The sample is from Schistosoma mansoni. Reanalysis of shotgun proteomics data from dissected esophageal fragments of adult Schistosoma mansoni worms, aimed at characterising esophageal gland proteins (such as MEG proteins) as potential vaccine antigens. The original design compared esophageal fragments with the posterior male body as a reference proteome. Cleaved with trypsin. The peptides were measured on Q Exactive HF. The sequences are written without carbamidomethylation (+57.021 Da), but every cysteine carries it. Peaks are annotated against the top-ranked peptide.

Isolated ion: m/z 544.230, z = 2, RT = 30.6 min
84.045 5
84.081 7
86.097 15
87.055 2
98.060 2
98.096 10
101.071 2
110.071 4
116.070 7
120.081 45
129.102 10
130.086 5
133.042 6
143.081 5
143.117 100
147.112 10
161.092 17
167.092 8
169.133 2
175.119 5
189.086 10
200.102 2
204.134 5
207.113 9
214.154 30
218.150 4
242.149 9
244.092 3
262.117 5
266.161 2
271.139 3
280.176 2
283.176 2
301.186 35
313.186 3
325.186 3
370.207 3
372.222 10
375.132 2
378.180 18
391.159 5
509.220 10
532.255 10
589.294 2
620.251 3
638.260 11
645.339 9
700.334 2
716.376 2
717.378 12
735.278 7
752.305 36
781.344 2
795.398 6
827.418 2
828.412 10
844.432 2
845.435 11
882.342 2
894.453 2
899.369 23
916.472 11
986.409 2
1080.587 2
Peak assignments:
| m/z | ion |
|---|---|
| 84.045 | imm(E-H2O) |
| 84.081 | imm(K-NH3) |
| 87.055 | imm(N) |
| 120.081 | imm(F) |
| 129.102 | y(1)-H2O |
| 130.086 | y(1)-NH3 |
| 133.042 | imm(C(cam)) |
| 147.112 | y(1) |
| 161.092 | a(2) |
| 189.086 | b(2) |
| 218.150 | y(2) |
| 375.132 | NEM internal |
| 378.180 | y(3) |
| 391.159 | FNE internal |
| 509.220 | y(4) |
| 620.251 | y(5)-H2O |
| 638.260 | y(5) |
| 735.278 | y(6)-NH3 |
| 752.305 | y(6) |
| 882.342 | y(7)-NH3 |
| 899.369 | y(7) |
| 986.409 | y(8) |
Top hit: TSFNEMCAK
Certainty: 0.99
Lower-ranked matches: none
Modified residues: only the fixed ones; Calculated mass: 1086.4474 Da; Explained intensity: 39%; Cleavages seen: 8 of 8; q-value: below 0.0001; Protein's organism: Schistosoma mansoni; Precursor neutral mass: 1086.445 Da; Residues the ladder does not order: none